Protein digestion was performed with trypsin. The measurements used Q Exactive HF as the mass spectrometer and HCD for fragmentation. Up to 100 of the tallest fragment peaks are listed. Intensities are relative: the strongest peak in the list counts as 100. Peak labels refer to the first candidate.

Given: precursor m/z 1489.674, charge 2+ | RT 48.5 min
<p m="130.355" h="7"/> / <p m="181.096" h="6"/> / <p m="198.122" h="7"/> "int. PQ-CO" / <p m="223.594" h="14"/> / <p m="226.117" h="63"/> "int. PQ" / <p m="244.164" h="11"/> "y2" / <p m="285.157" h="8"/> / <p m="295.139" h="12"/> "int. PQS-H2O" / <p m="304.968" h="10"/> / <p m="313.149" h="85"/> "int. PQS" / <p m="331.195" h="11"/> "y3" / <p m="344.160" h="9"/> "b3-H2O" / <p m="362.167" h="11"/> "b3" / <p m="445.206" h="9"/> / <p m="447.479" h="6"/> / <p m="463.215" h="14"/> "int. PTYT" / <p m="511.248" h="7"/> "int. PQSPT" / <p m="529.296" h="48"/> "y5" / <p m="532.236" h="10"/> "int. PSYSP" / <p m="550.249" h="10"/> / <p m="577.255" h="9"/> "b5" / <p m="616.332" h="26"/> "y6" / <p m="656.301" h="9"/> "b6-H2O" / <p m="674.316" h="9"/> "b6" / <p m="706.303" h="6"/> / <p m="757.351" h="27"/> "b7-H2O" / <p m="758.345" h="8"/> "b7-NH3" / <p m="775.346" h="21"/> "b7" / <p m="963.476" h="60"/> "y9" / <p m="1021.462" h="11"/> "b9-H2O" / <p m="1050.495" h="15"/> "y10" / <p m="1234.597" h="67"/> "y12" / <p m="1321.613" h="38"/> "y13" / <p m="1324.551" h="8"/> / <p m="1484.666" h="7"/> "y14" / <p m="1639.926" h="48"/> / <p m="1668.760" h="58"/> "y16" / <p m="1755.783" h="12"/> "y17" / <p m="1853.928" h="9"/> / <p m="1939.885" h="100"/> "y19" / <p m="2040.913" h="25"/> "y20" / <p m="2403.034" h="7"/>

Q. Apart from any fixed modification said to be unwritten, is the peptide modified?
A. No, nothing to report.

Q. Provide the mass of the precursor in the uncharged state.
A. 2977.333 Da, obtained as 2 × (m/z − 1.00728).

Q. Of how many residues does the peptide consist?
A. 28 residues in total.

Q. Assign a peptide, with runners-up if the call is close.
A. YTPQSPTYTPSSPSYSPSSPSYSPTSPK (0.99)

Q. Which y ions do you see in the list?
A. y2, y3, y5, y6, y9, y10, y12, y13, y14, y16, y17, y19 and y20.

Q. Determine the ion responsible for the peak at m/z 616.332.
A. It is y6 at m/z 616.332: the last 6 residues (SPTSPK), charge 1+.

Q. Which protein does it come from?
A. DNA-directed RNA polymerase II subunit RPB1 (Polr2a, P08775), residues 1811 to 1838.

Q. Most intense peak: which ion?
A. The signal at m/z 1939.885 is annotated y19: the last 19 residues (PSSPSYSPSSPSYSPTSPK), charge 1+.